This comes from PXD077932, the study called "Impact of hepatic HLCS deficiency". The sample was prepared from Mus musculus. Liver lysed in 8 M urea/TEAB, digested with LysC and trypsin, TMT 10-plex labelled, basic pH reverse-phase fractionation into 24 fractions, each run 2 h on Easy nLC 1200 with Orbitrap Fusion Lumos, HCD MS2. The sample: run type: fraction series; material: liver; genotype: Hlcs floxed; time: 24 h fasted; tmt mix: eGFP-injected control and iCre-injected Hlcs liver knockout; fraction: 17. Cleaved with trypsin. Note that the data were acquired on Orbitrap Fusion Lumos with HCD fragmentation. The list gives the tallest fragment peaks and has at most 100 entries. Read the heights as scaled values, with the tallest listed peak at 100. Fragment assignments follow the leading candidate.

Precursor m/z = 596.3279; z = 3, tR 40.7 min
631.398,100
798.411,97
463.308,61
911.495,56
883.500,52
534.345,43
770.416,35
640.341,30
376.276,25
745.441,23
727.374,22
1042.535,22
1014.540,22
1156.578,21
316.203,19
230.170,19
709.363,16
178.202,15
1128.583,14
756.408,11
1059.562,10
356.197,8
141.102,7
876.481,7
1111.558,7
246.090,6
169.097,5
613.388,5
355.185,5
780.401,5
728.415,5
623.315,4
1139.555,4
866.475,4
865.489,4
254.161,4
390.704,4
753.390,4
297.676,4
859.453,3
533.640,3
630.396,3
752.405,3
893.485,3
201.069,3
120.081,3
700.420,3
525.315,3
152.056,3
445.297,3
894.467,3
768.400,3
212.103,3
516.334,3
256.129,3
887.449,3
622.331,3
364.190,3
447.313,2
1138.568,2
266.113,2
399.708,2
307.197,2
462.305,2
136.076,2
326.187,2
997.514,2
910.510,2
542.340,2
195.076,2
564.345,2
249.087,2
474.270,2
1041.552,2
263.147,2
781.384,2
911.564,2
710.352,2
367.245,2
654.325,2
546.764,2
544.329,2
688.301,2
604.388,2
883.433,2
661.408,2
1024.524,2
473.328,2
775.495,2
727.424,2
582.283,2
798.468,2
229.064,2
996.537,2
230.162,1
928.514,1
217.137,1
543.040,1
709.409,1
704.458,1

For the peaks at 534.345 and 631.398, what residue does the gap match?
For a gap of 97.053, the match is proline (P), with residue mass 97.053.

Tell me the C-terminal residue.
K, lysine.

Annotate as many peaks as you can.
y1+ (376.28), y2+ (463.31), y3+ (534.35), y4+ (631.40), y4++ (316.20), y5+ (745.44), y6+ (876.48), b2+ (254.16), b3+ (367.25), b5+ (525.32), b6+ (640.34), b7+ (727.37), b7++ (364.19), b8+ (798.41), b8++ (399.71), b9+ (911.50), b10+ (1042.54), b11+ (1156.58), y2-H2O+ (445.30), y3-H2O+ (516.33), y4-H2O+ (613.39), y4-H2O++ (307.20), y5-H2O+ (727.42), y5-NH3+ (728.42), y6-NH3+ (859.45), b6-H2O+ (622.33), b6-NH3+ (623.32), b7-H2O+ (709.36), b7-NH3+ (710.35), b7-H2O++ (355.19), b8-H2O+ (780.40), b8-NH3+ (781.38), b8-H2O++ (390.70), b9-H2O+ (893.49), b9-NH3+ (894.47), b10-H2O+ (1024.52), b11-H2O+ (1138.57), b11-NH3+ (1139.56), b13-NH3++ (654.33), a8+ (770.42), a9+ (883.50), a10+ (1014.54), a11+ (1128.58), int. PA-CO (141.10), int. PA (169.10), int. NP (212.10), int. MN (246.09), int. PAS (256.13), intact tag (230.17)

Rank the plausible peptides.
{"RPISADSAIMNPASK(+229.16)": "high, 99%"}

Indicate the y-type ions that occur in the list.
y1, y2, y3, y4, y5 and y6.

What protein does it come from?
Clathrin heavy chain 1 (Cltc, Q68FD5), residues 64 to 78; number of other genes with the same peptide: 1.

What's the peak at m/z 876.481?
The peak at m/z 876.481 comes from y6+, that is, the last 6 residues (MNPASK), charge 1+.